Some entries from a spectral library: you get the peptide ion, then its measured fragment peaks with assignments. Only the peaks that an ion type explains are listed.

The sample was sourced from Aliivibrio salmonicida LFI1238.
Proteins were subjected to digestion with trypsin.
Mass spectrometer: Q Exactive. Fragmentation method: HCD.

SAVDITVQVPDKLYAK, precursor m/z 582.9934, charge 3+
129.102 82 y1-H2O
130.086 26 y1-NH3
131.082 100 a2
136.076 56 imm(Y)
147.113 45 y1
159.076 86 b2
200.139 20 y2-H2O
201.123 69 y2-NH3
218.150 22 y2
240.134 7 b3-H2O
258.145 17 b3
286.139 11 int(AVD)
312.155 40 int(VPD)
327.202 7 int(VQV)
329.181 29 int(TVQ)
330.166 25 int(DIT)
341.181 25 int(PDK)
357.213 8 int(DKL)
373.171 15 b4
381.212 16 y3
417.740 6 y7^2
428.250 8 int(TVQV)
429.235 12 int(VDIT)
454.265 17 int(PDKL)
494.297 11 y4
522.298 8 y9-H2O^2
522.793 9 y9-NH3^2
580.836 8 y10^2
617.329 14 int(PDKLY)
622.392 17 y5
631.360 19 y11^2
687.903 8 y12^2
745.418 11 y13^2
816.457 7 y7-H2O
834.471 97 y7
933.540 27 y8
1044.576 20 y9-NH3
1061.599 19 y9
1160.667 10 y10
1261.715 8 y11
ID confidence: firm